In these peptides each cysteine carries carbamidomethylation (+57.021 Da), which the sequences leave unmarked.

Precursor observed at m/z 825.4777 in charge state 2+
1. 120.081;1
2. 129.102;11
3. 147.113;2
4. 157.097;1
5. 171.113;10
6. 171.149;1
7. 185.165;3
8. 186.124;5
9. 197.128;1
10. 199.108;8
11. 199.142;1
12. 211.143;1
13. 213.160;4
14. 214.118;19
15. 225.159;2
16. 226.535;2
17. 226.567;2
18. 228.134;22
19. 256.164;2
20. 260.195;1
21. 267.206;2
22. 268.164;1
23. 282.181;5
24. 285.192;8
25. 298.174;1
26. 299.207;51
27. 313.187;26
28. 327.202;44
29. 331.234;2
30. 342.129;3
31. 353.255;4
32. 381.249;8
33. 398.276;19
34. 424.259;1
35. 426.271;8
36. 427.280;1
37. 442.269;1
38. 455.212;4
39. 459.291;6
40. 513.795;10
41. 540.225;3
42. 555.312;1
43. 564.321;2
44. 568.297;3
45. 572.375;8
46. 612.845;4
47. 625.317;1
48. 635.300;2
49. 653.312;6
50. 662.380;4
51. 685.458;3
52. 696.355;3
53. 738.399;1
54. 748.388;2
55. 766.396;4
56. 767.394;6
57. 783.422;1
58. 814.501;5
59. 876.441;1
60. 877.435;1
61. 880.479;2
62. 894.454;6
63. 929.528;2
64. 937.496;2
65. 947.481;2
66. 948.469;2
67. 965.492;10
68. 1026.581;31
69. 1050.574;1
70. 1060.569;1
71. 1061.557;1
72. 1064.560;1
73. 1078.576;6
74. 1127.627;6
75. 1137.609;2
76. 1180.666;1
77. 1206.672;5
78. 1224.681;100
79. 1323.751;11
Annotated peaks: 1224.681 is y11; 299.207 is a4; 327.202 is b4; 1026.581 is y9; 313.187 is LQA internal; 228.134 is b3; 214.118 is GGV internal; 398.276 is a5; 1323.751 is y12; 129.102 is y1-H2O; 171.113 is b2; 513.795 is y9²⁺; 965.492 is b10; 426.271 is b5; 199.108 is PT internal; 572.375 is y5; 1078.576 is b11; 1127.627 is y10; 459.291 is y4; 653.312 is PTPDEI internal; 1206.672 is y11-H2O; 814.501 is y7; 455.212 is PDEI internal; 612.845 is y11²⁺; 662.380 is y12²⁺; 685.458 is y6; 540.225 is PTPDE internal; 568.297 is PDEIL internal; 342.129 is PDE internal; 696.355 is PDEILQ internal; 929.528 is y8; 147.113 is y1; 947.481 is b10-H2O; 331.234 is y3; 564.321 is y10²⁺; 256.164 is GVV internal; 937.496 is a10; 298.174 is VPT internal; 157.097 is GV internal; 442.269 is y4-NH3; 1060.569 is b11-H2O; 260.195 is y2; 171.149 is VV-CO internal; 197.128 is VP internal; 555.312 is y10-H2O²⁺; 199.142 is VV internal
Shortlist:
1) LGGVVPTPDEILQALK: 99%
Modifications: none; Mass error: +0.5 ppm; Intensity explained: 84%; Backbone bonds with an ion: 14 of 15; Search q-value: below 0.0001; Neutral mass: 1648.941 Da; Residues the ladder does not order: L1-G2

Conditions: The sample analysed here came from Fervidobacterium pennivorans DSM 9078. Protein digestion was performed with trypsin. MS/MS acquired on Orbitrap Exploris 480.